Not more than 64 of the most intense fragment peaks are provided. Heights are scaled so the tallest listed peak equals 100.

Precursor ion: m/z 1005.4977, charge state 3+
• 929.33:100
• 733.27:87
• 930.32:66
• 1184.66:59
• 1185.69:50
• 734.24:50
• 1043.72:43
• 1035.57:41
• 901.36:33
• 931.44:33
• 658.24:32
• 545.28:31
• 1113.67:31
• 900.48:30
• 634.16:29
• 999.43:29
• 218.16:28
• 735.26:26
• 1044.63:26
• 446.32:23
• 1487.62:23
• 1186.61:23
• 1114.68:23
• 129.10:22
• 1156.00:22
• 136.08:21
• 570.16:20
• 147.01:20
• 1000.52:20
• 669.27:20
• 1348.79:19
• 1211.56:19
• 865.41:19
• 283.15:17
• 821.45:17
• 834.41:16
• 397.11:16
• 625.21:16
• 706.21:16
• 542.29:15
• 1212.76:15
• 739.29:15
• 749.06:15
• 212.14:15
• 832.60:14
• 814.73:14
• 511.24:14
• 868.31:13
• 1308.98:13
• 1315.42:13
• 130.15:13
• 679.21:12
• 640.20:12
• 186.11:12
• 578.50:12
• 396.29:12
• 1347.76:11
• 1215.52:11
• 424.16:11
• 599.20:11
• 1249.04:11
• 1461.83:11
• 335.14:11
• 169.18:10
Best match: M(ox)ADHYVPVPGGANNNNYANVELIVDIAK
Posterior probability: 98%
Alternatives: none in contention
Mods: oxidation on M1; Elemental formula: C132H204N36O43S; Intensity explained: 57%; Bond coverage: 15 of 27; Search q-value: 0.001; Protein: acetyl-CoA carboxylase (LOC108715603, A0A1L8HZX3); Species: Xenopus laevis
What each peak is:
129.10,y1-18
136.08,imm. Y
147.01,y1
218.16,y2
446.32,y4
542.29,b10(2+)
545.28,y5
634.16,b5
658.24,y6
733.27,b6
734.24,b6+i
834.41,b16(2+)
900.48,y8
901.36,a8
929.33,b8
930.32,b8+i
1043.72,y20(2+)
1113.67,y10
1114.68,y10+i
1184.66,y11
1185.69,y11+i
1211.56,b12
1212.76,b12+i
1347.76,y12
1461.83,y13

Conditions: Derived from Xenopus laevis. Conditions of this sample: material: egg extract; extract: biotinylated H3.3 N-terminal tail peptide pull-down, streptavidin beads. Protease for the digest: trypsin. Mass spectrometer Orbitrap Fusion, fragmentation HCD. Expect fragment mass errors of up to 0.5 m/z.